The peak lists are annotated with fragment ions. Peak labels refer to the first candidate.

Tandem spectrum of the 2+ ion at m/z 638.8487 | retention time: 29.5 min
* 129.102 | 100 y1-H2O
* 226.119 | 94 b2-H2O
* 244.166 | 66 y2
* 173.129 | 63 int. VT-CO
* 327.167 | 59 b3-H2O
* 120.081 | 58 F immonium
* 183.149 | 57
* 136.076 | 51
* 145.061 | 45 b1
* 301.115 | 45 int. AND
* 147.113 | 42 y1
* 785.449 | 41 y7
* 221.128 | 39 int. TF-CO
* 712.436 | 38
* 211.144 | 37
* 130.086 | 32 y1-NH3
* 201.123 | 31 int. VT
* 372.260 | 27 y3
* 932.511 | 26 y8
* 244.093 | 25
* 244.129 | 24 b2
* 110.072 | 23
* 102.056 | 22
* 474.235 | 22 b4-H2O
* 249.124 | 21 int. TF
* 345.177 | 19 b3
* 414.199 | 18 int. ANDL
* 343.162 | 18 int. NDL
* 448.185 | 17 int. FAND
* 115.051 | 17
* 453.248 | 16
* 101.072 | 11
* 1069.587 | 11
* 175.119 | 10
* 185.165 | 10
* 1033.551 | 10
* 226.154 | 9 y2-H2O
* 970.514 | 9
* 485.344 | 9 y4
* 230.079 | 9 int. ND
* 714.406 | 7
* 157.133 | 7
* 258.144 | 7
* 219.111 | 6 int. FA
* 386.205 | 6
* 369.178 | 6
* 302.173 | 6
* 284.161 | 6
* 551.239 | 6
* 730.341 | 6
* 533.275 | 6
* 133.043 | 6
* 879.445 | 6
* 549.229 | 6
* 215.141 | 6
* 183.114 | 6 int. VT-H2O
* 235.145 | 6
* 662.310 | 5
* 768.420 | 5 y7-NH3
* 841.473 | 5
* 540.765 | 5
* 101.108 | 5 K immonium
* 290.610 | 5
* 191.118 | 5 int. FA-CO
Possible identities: {"[+43.0058]-TVTFANDLKPK": "99%"}
Modified residues: carbamylation on the N-terminus
Elemental formula: C57H93N15O18
Precursor mass error: +0.4 ppm
Bonds covered: 8 of 10
Protein: Inhibitor of nuclear factor kappa-B kinase-interacting protein (IKBIP, Q70UQ0)
Neutral mass: 1275.683 Da
Stretches of unproven order: A5-D7

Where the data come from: Species sampled: Homo sapiens. Recorded for this sample: material: lung tissue; clinical group: lung squamous cell carcinoma tumor; method: label-free LC-MS/MS, Q Exactive, basic reversed-phase fractionation; fraction: bRPLC fraction 03. enzyme=trypsin. Precursor fragmentation: HCD.